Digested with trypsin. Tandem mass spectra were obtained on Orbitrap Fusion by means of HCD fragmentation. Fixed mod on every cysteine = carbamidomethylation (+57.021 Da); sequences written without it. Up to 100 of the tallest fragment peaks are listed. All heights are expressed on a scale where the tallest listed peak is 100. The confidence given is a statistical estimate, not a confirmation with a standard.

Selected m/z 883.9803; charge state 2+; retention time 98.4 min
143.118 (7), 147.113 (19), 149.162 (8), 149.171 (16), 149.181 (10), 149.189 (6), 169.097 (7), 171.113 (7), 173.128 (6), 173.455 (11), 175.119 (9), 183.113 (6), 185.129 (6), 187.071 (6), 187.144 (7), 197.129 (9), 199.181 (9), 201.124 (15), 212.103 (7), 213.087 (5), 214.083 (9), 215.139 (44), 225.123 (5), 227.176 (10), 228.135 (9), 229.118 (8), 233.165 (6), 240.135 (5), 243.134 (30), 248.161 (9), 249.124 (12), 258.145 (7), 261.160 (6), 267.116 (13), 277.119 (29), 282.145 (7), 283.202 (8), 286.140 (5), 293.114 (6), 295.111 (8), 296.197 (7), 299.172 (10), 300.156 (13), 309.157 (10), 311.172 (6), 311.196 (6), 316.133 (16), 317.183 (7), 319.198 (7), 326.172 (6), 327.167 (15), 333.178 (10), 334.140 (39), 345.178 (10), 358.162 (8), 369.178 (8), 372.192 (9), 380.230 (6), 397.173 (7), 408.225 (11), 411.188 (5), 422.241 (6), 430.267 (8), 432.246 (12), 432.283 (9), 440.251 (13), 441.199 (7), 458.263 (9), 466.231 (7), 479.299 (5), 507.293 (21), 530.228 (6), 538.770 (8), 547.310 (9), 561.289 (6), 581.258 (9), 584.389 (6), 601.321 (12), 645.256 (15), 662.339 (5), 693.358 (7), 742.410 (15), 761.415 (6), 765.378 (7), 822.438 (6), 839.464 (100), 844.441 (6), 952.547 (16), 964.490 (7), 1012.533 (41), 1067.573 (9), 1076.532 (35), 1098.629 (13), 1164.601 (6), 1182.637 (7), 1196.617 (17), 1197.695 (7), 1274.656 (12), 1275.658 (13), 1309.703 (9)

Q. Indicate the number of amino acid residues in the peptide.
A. The peptide has 17 residues.

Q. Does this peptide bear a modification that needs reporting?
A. Negative.

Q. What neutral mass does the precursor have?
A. A neutral mass of 1765.946 Da follows from (m/z − 1.00728) × 2.

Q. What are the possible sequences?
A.
1. GSSILIEDLPPNVVGEK: 99%

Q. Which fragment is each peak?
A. 839.46 is y8; 507.29 is internal-PPNVV; 147.11 is y1; 1196.62 is y11; 952.55 is y9; 327.17 is b4-H2O; 742.41 is y7; 440.25 is b5-H2O; 432.25 is y4; 408.23 is internal-PPNV; 345.18 is b4; 309.16 is internal-PPN; 333.18 is y3; 458.26 is b5; 1067.57 is y10; 214.08 is b3-H2O; 1309.70 is y12; 430.27 is a5; 358.16 is internal-IED; 317.18 is a4; 258.15 is y2-H2O; 422.24 is internal-LPPN; 326.17 is internal-DLP; 311.17 is internal-PNV; 822.44 is y8-NH3; 286.14 is internal-VGE
Probably mixed in: EIFEGLPAM(ox)VDDIATK, 2+, precursor 882.94. Ions: 243.13 is b2; 248.16 is y2; 319.20 is y3; 432.28 is y4; 547.31 is y5; 662.34 is y6; 1076.53 is y10